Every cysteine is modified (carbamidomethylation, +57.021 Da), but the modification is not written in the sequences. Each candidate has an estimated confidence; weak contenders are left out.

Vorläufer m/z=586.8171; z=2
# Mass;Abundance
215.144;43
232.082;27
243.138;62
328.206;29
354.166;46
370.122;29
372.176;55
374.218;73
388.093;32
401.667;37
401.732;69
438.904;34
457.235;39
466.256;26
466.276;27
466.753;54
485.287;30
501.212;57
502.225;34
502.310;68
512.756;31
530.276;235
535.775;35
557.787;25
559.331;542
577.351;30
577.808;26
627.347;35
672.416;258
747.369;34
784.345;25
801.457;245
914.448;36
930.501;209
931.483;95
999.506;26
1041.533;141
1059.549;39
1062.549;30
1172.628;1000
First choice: IEEELGKQAR
Certainty: 99%
Not ruled out: nothing close
Mods: none
Formula: C49H85N15O18
Calculated mass: 1171.6197 Da
Precursor mass error: -0.0 ppm
Matched intensity: 79%
Backbone bonds with an ion: 7 of 9
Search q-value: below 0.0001
Protein: Enolase (eno, Q57D07)
Measured neutral mass: 1171.620 Da
Order not shown by the fragments: Q8-R10
What each peak is: y3 +QAR (374.22), y4 +K (502.31), y5 +G (559.33), y6 +L (672.42), y7 +E (801.46), y8 +E (930.50), y9 +E (1059.55), y9(2+) (530.28), b2 +IE (243.14), b3 +E (372.18), b4 +E (501.21), y4-NH3 (485.29), y8-NH3(2+) (457.24), y9-H2O (1041.53), b3-H2O (354.17), p-H2O(2+) (577.81), p (1172.63)

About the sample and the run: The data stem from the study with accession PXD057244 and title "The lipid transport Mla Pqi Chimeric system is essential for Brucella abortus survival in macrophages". The sample is from Brucella abortus. Sample details: material: cell lysate; extract: Strep-tag affinity pull-down of MpcA (MagStrep XT beads). Cleaved with trypsin. The instrument used was timsTOF Pro.